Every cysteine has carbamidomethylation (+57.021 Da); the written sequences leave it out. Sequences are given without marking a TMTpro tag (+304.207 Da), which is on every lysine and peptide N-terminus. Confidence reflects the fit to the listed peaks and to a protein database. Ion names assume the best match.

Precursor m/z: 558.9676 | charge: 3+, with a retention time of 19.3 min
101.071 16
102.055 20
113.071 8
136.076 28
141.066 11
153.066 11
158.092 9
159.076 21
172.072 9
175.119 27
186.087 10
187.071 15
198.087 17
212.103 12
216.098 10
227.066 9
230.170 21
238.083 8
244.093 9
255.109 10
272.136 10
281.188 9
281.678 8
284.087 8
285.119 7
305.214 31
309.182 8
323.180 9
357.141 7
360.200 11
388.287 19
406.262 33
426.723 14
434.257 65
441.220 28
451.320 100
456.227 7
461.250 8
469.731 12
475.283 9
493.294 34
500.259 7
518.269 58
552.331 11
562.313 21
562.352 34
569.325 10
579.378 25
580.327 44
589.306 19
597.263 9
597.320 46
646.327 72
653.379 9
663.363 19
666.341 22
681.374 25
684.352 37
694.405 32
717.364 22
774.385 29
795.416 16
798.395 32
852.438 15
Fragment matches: 451.320: y1 +K | 579.378: y2 +Q | 694.405: y3 +D | 406.262: b1 +T | 493.294: b2 +S | 580.327: b3 +S | 681.374: b4 +T | 795.416: b5 +N | 852.438: b6 +G | 562.352: y2-NH3 | 281.678: y2-NH3 2+ | 475.283: b2-H2O | 562.313: b3-H2O | 663.363: b4-H2O | 552.331: a3 | 653.379: a4 | 101.071: immonium Q | 102.055: immonium E | 305.214: cleaved tag
ID: TSSTNGEDQK (fairly confident)
Mods: only the fixed ones
Formula: C56[13C]14H117N15[15N]4O27
Mass error: +5.5 ppm
Share of listed intensity explained: 38%
Backbone bonds with an ion: 9 of 9
From protein: Caffeoyl-CoA O-methyltransferase 1 (CCOAOMT1, O49499)
Location: 11-20
Organism: Arabidopsis thaliana
Precursor neutral mass: 1673.881 Da
Further peaks fit a co-eluting peptide: EYSNTGAGAGTANR [z=3] - 175.119: y1 | 360.200: y3 | 461.250: y4 | 518.269: y5 | 589.306: y6 | 597.320: b2 | 646.327: y7 | 684.352: b3 | 717.364: y8 | 774.385: y9 | 798.395: b4

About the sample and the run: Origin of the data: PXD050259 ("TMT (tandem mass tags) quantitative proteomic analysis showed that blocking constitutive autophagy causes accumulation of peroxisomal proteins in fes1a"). The specimen is from Arabidopsis thaliana. Sample conditions: material: seedlings; medium: MS solid medium. Proteins were cut into peptides with trypsin. Instrument used: Q Exactive HF. Fragmentation used: HCD.